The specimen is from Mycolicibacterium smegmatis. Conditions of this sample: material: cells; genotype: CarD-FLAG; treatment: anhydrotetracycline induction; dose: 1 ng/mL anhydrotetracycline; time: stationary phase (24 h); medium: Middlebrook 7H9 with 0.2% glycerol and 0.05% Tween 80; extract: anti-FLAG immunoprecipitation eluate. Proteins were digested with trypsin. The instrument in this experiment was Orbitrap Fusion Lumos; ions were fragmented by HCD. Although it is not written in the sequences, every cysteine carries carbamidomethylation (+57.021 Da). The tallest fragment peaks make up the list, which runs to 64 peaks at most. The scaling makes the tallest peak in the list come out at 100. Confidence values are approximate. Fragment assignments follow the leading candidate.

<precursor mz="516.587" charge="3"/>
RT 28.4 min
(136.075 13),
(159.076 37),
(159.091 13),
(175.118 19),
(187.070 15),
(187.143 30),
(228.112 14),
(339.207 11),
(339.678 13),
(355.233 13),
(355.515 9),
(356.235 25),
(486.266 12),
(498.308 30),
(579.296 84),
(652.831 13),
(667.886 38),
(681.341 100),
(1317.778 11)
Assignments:
y12++: 681.341
y10++: 579.296
a2+: 159.076
y1+: 175.118
b2+: 187.070
y11++: 652.831
y8++: 486.266
Best candidate: DAGFGEVEVSERPR - 90%
Modified residues: none
Elemental formula: C65H102N20O24
Matched intensity: 56%
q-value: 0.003
Protein: Methyltransferase type 11 (MSMEI_2569, I7G0E7)
Protein positions: 180-193
Protein's organism: Mycolicibacterium smegmatis
Residues the ladder does not order: D1-A2, G5-E6, V7-P13